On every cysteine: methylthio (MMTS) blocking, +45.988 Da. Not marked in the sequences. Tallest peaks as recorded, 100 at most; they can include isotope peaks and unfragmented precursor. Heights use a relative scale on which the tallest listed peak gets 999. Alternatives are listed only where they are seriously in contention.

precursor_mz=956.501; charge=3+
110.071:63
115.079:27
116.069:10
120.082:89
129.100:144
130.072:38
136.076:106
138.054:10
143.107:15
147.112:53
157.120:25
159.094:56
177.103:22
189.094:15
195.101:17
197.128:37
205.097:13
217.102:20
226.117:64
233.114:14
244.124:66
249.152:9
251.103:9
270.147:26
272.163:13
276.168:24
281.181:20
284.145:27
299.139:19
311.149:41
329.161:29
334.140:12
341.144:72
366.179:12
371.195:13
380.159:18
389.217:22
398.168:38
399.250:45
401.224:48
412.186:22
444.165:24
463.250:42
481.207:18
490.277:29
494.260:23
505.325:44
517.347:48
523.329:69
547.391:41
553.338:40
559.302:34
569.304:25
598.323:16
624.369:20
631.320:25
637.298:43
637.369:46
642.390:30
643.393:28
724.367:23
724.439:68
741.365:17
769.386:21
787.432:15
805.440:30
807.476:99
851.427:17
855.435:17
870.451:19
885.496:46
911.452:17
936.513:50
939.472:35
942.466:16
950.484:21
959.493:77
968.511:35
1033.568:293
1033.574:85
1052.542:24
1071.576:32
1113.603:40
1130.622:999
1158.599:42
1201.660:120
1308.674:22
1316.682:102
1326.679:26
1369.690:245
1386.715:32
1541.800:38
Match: AKEITVYYSITGPGADAPPEGLFTITR (0.99)
Mods: none
Elemental formula: C131H203N31O41
Monoisotopic mass: 2866.4753 Da
Bonds covered: 13 of 26
Source protein: Cadherin-1 (AOXY_G18235, A0AAD8D3U3)
Neutral mass: 2866.481 Da
Order not fixed by the main ion series: A1-T5, S9-G12, P13-A15, G21-L22, F23-I25, T26-R27
Explained peaks:
120.08: imm(F)
130.07: y2-NH3++
136.08: imm(Y)
251.10: int(YS)
272.16: b5++
276.17: y2
341.14: int(PGAD)
412.19: int(PGADA)
494.26: int(PPEGL)
624.37: b6-H2O
637.37: y5
642.39: b6
787.43: b7-H2O
805.44: b7
807.48: y7
936.51: y8
950.48: y19++
968.51: b8
1033.57: y9
1113.60: y10-NH3
1130.62: y10
1201.66: y11
1308.67: b12-H2O
1316.68: y12
1326.68: b12
1541.80: y15

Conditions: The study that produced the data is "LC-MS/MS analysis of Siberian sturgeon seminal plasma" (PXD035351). Organism of origin: Acipenser baerii. Seminal plasma by double centrifugation, 3 kDa concentration; TCEP reduction, MMTS alkylation, trypsin digestion, HLB desalting; Evosep One with C18 column, Orbitrap Exploris 480 DDA HCD, four MS1 ranges (350-600, 600-800, 800-1400, 350-1400 m/z). Recorded for this sample: material: seminal plasma; treatment: LH-RH injection. Enzymatic digestion was performed using trypsin. What were the spectra measured on? Orbitrap Exploris 480.